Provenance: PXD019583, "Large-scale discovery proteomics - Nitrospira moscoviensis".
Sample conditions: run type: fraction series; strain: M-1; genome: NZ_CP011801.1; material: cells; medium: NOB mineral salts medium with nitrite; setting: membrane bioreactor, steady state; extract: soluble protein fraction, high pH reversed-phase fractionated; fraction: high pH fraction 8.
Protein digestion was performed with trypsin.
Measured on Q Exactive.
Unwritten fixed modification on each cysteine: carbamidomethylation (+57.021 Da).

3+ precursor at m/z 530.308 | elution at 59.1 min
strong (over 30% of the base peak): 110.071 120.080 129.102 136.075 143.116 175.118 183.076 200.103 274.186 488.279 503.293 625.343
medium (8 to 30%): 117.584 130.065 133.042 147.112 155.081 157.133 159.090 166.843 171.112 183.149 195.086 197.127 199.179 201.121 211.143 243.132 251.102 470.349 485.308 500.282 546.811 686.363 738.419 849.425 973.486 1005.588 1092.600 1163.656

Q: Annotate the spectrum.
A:
mz,ion
175.12,y1
488.28,y4
625.34,y5
1005.59,y9
503.29,y9 2+
1092.60,y10
546.81,y10 2+
1163.66,y11
200.10,b2
738.42,b8
183.08,b2-NH3
110.07,imm H

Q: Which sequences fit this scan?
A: {"AQILASGPLIHEALR": "99%"}

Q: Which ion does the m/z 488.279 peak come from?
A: The signal at m/z 488.279 is annotated y4: the last 4 residues (EALR), charge 1+.

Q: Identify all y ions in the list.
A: y1, y4, y5, y9, y10 and y11.